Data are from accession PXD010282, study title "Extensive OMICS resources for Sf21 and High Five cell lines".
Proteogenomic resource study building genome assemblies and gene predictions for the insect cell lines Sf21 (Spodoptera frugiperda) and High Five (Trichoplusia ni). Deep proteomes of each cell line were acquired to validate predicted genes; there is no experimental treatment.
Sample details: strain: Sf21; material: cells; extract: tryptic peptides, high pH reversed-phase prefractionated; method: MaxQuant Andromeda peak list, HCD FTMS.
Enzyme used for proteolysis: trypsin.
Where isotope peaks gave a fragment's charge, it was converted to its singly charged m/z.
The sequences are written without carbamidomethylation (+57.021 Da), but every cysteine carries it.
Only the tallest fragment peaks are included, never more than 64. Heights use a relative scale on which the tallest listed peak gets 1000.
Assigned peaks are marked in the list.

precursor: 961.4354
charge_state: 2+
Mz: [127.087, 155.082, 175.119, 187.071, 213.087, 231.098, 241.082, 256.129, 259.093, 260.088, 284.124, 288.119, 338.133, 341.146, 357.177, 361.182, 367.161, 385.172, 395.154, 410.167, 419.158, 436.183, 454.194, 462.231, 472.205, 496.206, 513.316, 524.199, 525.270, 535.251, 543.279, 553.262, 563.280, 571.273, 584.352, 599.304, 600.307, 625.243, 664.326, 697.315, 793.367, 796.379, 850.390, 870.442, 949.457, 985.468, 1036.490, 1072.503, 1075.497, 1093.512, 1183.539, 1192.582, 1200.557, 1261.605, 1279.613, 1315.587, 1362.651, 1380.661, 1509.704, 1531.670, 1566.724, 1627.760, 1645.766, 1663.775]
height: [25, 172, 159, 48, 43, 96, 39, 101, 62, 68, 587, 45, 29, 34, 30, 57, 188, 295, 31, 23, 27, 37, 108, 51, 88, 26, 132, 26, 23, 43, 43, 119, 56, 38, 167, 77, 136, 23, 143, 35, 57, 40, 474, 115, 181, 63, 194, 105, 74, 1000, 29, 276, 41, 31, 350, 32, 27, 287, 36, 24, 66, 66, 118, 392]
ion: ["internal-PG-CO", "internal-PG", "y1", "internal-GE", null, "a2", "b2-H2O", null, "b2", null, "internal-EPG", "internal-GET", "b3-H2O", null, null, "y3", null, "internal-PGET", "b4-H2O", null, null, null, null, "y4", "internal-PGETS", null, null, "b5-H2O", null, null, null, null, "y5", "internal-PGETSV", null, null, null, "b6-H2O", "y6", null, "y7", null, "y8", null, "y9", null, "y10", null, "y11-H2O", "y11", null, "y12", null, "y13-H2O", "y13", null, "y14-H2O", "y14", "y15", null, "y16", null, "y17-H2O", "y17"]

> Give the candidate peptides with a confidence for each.
* EEPGETSVGSVGETTTGER (confidence 0.99)